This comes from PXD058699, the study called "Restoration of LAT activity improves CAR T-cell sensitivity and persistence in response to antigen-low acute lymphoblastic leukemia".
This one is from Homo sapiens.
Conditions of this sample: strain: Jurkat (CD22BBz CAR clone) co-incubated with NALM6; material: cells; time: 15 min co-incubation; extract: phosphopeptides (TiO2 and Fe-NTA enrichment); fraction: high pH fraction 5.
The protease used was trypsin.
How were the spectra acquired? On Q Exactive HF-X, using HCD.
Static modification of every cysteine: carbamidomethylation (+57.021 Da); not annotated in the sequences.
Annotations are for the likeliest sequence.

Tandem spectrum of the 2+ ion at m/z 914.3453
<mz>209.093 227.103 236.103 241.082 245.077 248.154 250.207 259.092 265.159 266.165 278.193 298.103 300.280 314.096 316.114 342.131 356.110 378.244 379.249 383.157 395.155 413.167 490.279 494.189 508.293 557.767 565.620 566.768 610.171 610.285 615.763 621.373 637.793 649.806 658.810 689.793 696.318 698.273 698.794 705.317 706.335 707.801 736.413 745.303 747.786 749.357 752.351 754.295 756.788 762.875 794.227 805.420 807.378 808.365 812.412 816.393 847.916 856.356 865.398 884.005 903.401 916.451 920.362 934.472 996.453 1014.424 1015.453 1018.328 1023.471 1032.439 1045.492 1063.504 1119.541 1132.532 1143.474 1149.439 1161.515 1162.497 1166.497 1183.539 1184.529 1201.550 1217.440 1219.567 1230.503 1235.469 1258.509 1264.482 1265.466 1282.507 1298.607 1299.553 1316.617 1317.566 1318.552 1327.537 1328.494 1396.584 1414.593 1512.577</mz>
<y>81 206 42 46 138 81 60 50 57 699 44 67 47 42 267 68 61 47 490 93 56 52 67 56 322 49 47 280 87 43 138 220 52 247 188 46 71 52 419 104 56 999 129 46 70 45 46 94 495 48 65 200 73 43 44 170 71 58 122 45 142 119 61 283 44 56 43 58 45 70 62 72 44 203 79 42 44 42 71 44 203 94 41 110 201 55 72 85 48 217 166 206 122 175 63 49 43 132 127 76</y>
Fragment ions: 266.17: y2 +DK(+4.03) | 379.25: y3 +I | 508.29: y4 +E | 621.37: y5 +L | 736.41: y6 +D | 903.40: y7 +S(+79.97) | 1032.44: y8 +E | 1328.49: y10 +S(+79.97)E | 1512.58: y12 +PS | 756.79: y12++ | 316.11: b3 +ADE | 413.17: b4 +P | 248.15: y2-H2O | 490.28: y4-H2O | 805.42: y7-H3PO4 | 934.47: y8-H3PO4 | 1014.42: y8-H2O | 1063.50: y9-H3PO4 | 1143.47: y9-H2O | 1230.50: y10-H3PO4 | 615.76: y10-H3PO4++ | 1414.59: y12-H3PO4 | 707.80: y12-H3PO4++ | 747.79: y12-H2O++ | 298.10: b3-H2O | 395.16: b4-H2O | 698.27: b7-H3PO4 | 209.09: internal EP-H2O | 227.10: internal EP | 241.08: internal EE-H2O | 245.08: internal DE | 259.09: internal EE | 342.13: internal DEP
Best match: ADEPSS(+79.97)EES(+79.97)DLEIDK(+4.03)
Probability correct: 0.95
Modified residues: phosphorylation on S6, phosphorylation on S9 and a SILAC label on K15
Calculated monoisotopic mass: 1826.6686 Da
Precursor mass error: +4.1 ppm
Intensity explained: 51%
Cleavages seen: 10 of 14
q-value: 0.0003
Observed mass: 1826.676 Da